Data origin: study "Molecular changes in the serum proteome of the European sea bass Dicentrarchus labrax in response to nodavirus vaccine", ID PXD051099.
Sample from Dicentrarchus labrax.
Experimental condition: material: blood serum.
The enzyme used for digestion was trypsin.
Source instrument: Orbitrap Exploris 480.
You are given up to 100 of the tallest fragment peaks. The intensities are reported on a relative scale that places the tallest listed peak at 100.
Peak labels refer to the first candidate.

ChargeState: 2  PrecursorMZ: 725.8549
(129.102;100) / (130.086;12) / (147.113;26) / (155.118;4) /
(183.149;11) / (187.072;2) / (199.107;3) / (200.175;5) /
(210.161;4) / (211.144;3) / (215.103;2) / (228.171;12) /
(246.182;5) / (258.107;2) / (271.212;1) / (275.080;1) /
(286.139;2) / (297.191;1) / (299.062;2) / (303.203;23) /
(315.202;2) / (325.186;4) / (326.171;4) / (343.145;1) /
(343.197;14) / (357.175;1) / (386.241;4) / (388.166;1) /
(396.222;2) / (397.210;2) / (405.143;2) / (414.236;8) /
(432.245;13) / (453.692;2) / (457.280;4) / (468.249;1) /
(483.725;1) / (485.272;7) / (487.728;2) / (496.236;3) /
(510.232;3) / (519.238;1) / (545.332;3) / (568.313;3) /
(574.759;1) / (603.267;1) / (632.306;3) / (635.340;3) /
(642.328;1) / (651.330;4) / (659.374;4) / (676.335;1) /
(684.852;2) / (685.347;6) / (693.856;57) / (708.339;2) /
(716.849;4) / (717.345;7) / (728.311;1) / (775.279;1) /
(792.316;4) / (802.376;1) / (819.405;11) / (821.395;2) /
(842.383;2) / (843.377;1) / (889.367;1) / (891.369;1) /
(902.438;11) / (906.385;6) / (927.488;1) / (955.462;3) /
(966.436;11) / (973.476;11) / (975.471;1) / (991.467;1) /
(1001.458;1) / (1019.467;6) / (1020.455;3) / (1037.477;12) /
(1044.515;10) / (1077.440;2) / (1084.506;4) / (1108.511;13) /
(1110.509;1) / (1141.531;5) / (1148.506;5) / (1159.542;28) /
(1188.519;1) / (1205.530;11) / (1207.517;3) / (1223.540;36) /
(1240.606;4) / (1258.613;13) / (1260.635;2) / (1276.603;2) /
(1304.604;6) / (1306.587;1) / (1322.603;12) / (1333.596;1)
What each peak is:
- y1 +K, 147.113
- y2 +V, 246.182
- y3 +G, 303.203
- y4 +E, 432.245
- y5 +I, 545.332
- y6 +N, 659.374
- y7 +C[+57.0215], 819.405
- y8 +M[+15.9949], 966.436
- y8^2, 483.725
- y9 +A, 1037.477
- y9^2, 519.238
- y10 +A, 1108.511
- y11 +D, 1223.540
- y12 +V, 1322.603
- b2 +KV, 228.171
- b3 +D, 343.197
- b4 +A, 414.236
- b5 +A, 485.272
- b6 +M[+15.9949], 632.306
- b8 +C[+57.0215]N, 906.385
- b8^2, 453.692
- b9 +I, 1019.467
- b9^2, 510.232
- b10 +E, 1148.506
- b10^2, 574.759
- b11 +G, 1205.530
- b11^2, 603.267
- b12 +V, 1304.604
- y1-H2O, 129.102
- y1-NH3, 130.086
- y7-NH3, 802.376
- y8-CH4SO, 902.438
- y9-CH4SO, 973.476
- y9-NH3, 1020.455
- y10-CH4SO, 1044.515
- y11-CH4SO, 1159.542
- y12-CH4SO, 1258.613
- b2-H2O, 210.161
- b2-NH3, 211.144
- b3-H2O, 325.186
- b3-NH3, 326.171
- b4-H2O, 396.222
- b4-NH3, 397.210
- b5-NH3, 468.249
- b6-CH4SO, 568.313
- b8-CH4SO, 842.383
- b8-NH3, 889.367
- b9-CH4SO, 955.462
- b9-H2O, 1001.458
- b10-CH4SO, 1084.506
- b11-CH4SO, 1141.531
- b12-CH4SO, 1240.606
- a2, 200.175
- a3, 315.202
- a4, 386.241
- a5, 457.280
- a9, 991.467
- a12, 1276.603
- parent-CH4SO^2, 693.856
- parent-H2O^2, 716.849
- parent-NH3^2, 717.345
- int DA, 187.072
- int VD, 215.103
- int DAA, 258.107
- int C[+57.0215]N, 275.080
- int VDA, 286.139
- int NIE, 357.175
- int C[+57.0215]NI, 388.166
- int DAAM[+15.9949], 405.143
Call: KVDAAM[+15.9949]C[+57.0215]NIEGVK (very high, 99%)
Mods: oxidation on M6 and carbamidomethylation on C7; Share of listed intensity explained: 89%; Stretches of unproven order: none